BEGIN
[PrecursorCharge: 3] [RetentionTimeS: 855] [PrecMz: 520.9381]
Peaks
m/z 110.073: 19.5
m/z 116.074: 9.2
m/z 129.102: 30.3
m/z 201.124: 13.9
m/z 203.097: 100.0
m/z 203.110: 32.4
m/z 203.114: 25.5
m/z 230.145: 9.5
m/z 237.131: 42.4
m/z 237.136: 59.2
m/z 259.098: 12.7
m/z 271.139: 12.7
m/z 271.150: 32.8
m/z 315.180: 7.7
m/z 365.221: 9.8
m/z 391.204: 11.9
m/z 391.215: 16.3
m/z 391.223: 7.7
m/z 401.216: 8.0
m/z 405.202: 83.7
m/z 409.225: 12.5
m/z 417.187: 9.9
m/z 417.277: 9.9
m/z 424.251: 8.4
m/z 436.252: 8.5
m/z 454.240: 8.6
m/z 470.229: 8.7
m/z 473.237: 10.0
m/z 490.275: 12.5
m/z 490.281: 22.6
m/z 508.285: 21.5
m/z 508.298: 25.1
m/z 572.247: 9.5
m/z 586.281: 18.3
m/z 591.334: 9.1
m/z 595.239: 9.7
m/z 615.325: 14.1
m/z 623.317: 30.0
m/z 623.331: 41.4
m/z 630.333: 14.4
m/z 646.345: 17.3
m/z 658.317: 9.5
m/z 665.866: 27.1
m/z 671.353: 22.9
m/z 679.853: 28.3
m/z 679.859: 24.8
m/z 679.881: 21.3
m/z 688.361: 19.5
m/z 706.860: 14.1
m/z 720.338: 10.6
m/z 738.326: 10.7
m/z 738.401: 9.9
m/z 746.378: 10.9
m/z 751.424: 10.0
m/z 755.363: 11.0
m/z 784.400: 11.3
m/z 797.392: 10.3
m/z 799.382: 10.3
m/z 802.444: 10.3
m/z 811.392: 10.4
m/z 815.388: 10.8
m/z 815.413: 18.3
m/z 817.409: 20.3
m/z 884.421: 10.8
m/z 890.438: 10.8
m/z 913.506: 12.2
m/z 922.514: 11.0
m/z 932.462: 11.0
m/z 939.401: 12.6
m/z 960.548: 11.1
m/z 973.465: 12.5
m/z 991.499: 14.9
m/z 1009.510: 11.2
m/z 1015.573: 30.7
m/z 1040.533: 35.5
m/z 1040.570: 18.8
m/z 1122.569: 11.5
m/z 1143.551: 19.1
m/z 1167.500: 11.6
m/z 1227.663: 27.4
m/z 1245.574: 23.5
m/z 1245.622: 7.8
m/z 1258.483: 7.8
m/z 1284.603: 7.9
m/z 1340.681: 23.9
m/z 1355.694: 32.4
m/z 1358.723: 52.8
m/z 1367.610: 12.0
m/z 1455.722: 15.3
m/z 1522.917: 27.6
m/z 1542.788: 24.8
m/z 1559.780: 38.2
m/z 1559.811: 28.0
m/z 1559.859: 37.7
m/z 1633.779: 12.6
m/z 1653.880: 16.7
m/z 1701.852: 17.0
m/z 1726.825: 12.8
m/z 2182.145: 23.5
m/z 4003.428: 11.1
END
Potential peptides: {"VHATVYGSSTKNIPS": "high"}
PTMs: none
Backbone bonds with an ion: 8 of 14
Measured neutral mass: 1559.792 Da
Order not fixed by the main ion series: V1-H2, A3-T4, G7-S8, S9-N12
Fragment annotation: 203.097 y2 | 746.378 y7 | 890.438 y9 | 237.136 b2 | 409.225 b4 | 508.285 b5 | 671.353 b6 | 815.413 b8 | 1245.622 b12 | 623.317 b12^2 | 1358.723 b13 | 679.859 b13^2 | 1455.722 b14 | 271.150 y5-NH3^2 | 391.204 b4-H2O | 490.275 b5-H2O | 797.392 b8-H2O | 884.421 b9-H2O | 1340.681 b13-H2O | 110.073 immonium H

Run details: Sample organism: Homo sapiens. Sample details: run type: fraction series; strain: IHW09043; material: HLA-homozygous B lymphoblastoid cells; medium: RPMI with 15% fetal bovine serum and sodium pyruvate; extract: HLA-DQ-bound peptides (SPVL3 antibody affinity eluate); fraction: RP-HPLC fraction 17. These peptides were analyzed without prior protease digestion. Acquisition instrument: TripleTOF 5600.